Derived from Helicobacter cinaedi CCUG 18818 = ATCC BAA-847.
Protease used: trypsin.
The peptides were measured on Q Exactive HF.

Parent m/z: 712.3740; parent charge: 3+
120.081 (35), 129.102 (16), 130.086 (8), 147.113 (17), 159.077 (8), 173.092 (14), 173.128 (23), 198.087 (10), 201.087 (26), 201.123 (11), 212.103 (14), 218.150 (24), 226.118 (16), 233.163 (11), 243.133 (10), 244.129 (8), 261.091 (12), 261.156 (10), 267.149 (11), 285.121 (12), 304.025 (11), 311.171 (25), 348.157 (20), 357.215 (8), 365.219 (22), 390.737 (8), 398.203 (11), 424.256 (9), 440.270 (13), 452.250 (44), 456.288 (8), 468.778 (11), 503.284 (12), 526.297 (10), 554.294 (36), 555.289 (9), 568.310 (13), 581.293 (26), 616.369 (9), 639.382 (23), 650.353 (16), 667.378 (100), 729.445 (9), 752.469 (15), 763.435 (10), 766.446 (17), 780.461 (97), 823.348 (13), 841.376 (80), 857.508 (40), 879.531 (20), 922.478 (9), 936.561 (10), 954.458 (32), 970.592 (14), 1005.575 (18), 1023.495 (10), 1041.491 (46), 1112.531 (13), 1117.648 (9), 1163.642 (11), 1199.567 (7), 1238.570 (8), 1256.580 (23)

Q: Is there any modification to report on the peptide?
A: No, there is none to report.

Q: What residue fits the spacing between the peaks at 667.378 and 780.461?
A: Observed 113.083, residue mass 113.084, matched to leucine or isoleucine (L/I).

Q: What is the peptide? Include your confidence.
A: IPNVSGVLVGSASLEMESFAK
Estimated confidence: very strong, 99%

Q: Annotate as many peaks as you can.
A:
120.081 → imm(F)
129.102 → y1-H2O
130.086 → y1-NH3
147.113 → y1
159.077 → internal SA
201.123 → y2-NH3
212.103 → internal PN
218.150 → y2
226.118 → internal VSG-H2O
243.133 → internal LE
244.129 → internal VSG
261.091 → internal EM
311.171 → internal PNV
348.157 → y6-NH3^2
357.215 → internal SGVL
365.219 → y3
398.203 → internal PNVS
424.256 → b4
452.250 → y4
554.294 → internal PNVSGV
568.310 → b6
581.293 → y5
639.382 → a7
650.353 → b7-NH3
667.378 → b7
752.469 → a8
763.435 → b8-NH3
780.461 → b8
841.376 → y7
879.531 → b9
954.458 → y8
1005.575 → b11-H2O
1041.491 → y9
1112.531 → y10
1163.642 → b13-H2O
1199.567 → y11
1238.570 → y12-H2O
1256.580 → y12

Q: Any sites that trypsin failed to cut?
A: None.